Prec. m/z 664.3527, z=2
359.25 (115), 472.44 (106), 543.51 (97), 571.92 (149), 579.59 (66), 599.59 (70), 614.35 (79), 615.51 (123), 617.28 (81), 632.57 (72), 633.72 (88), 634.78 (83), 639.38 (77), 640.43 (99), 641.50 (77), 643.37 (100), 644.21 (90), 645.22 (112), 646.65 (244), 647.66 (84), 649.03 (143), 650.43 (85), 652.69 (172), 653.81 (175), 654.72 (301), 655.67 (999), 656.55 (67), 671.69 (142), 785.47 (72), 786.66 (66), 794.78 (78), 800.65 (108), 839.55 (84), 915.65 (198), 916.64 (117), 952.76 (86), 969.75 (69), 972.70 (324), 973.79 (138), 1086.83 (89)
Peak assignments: 359.25 (y3 +LAR); 472.44 (y4 +I); 543.51 (y5 +A); 671.69 (y7 +GA); 800.65 (y8 +E); 915.65 (y9 +D); 972.70 (y10 +G); 571.92 (y12^2 +GL); 785.47 (b9); 969.75 (b11 +AI); 639.38 (b7-18); 640.43 (b7-17); 839.55 (b10-17); 655.67 (prec-18^2); 916.64 (y9 M+1); 973.79 (y10 M+1)
Potential peptides:
  ANGLGDEGAAILAR (almost certain)
PTMs: none; Theoretical neutral mass: 1326.6892 Da; Error: +1.3 ppm; Matched intensity: 52%; Bond coverage: 8 of 13; Neutral mass: 1326.691 Da; Stretches of unproven order: A1-N2, G3-L4, G8-A9, L12-R14

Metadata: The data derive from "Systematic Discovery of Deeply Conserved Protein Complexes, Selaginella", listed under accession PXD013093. The sample was sourced from Selaginella moellendorffii. Sample conditions: run type: fraction series; material: green tissue; extract: native protein extract, size exclusion chromatography; fraction: SEC fraction 04. Digestion: trypsin. Analysis was carried out on Orbitrap Fusion Lumos. Fragment m/z values are accurate only to about 0.5.